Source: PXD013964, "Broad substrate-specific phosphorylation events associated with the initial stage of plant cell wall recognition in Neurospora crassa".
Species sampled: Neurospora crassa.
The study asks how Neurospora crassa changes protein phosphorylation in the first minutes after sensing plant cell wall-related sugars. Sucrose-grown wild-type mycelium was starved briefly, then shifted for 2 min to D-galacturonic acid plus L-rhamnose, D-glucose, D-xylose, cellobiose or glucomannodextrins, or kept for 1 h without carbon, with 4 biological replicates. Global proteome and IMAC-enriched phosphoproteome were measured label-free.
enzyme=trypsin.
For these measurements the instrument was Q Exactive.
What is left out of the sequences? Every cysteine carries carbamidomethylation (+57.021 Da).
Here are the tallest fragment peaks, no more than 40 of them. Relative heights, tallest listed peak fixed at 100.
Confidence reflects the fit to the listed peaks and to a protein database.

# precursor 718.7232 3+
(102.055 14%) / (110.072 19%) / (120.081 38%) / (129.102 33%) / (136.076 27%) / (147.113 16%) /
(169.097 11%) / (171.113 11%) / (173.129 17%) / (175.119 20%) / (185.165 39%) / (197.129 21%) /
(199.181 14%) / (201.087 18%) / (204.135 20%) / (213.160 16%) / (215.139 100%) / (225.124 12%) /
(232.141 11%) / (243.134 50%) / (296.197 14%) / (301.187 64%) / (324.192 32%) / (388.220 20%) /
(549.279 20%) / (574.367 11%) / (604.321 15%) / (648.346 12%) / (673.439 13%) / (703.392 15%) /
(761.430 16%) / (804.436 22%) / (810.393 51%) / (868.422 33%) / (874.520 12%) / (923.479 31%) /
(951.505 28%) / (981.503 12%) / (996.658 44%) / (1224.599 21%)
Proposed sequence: EIVAPASGVHVILPGYYSPGK (prob. 0.90)
PTMs: none | Formula: C101H156N24O28 | Intensity explained: 55% | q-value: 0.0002 | Protein match: glycerol-3-phosphate dehydrogenase (NCU05454, F5HHQ6) | Protein positions: 320-340 | Protein's organism: Neurospora crassa | Order not fixed by the main ion series: E1-I2, V3-I12, P14-Y17
Fragment annotation:
102.055 → a1
110.072 → immonium H
129.102 → y1-H2O
136.076 → immonium Y
147.113 → y1
169.097 → internal AP
171.113 → internal VA
185.165 → internal IV-CO
204.135 → y2
213.160 → internal IV
215.139 → a2
225.124 → b2-H2O
243.134 → b2
301.187 → y3
324.192 → b3-H2O
388.220 → y4
549.279 → internal PASGVH
868.422 → y8
981.503 → y9